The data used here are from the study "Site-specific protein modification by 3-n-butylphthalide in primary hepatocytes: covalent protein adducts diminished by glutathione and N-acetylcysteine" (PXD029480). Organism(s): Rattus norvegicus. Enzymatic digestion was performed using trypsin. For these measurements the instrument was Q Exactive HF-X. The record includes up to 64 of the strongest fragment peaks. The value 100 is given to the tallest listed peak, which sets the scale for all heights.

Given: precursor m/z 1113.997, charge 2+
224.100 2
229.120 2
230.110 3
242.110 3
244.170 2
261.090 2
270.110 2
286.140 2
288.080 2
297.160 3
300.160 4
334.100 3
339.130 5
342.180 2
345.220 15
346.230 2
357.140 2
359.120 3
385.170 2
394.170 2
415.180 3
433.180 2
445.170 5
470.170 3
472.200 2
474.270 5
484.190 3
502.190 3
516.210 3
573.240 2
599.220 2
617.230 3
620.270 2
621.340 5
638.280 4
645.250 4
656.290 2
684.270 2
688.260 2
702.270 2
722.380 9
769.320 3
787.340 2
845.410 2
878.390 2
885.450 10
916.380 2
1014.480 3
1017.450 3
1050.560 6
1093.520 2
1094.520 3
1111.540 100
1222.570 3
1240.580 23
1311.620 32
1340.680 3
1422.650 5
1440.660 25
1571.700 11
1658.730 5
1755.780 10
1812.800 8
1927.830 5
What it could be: {"DALDGPSMEAEPEYTFEGLR": "firm"}
Chemical formula: C96H143N23O36S; Intensity explained: 81%; Bonds covered: 15 of 19; Residues the ladder does not order: D1-L3, G18-R20
Peaks accounted for:
- 261.090: int ME
- 270.110: int DGP
- 286.140: int LDG
- 300.160: b3+
- 345.220: y3+
- 357.140: int DGPS
- 415.180: b4+
- 445.170: int PSME
- 472.200: b5+
- 474.270: y4+
- 516.210: int PSMEA
- 621.340: y5+
- 638.280: b7-H2O+
- 645.250: int PSMEAE
- 656.290: b7+
- 722.380: y6+
- 769.320: b8-H2O+
- 787.340: b8+
- 878.390: y15++
- 885.450: y7+
- 916.380: b9+
- 1014.480: y8+
- 1093.520: y9-H2O+
- 1094.520: y9-NH3+
- 1111.540: y9+
- 1222.570: y10-H2O+
- 1240.580: y10+
- 1311.620: y11+
- 1422.650: y12-H2O+
- 1440.660: y12+
- 1571.700: y13+
- 1658.730: y14+
- 1755.780: y15+
- 1812.800: y16+
- 1927.830: y17+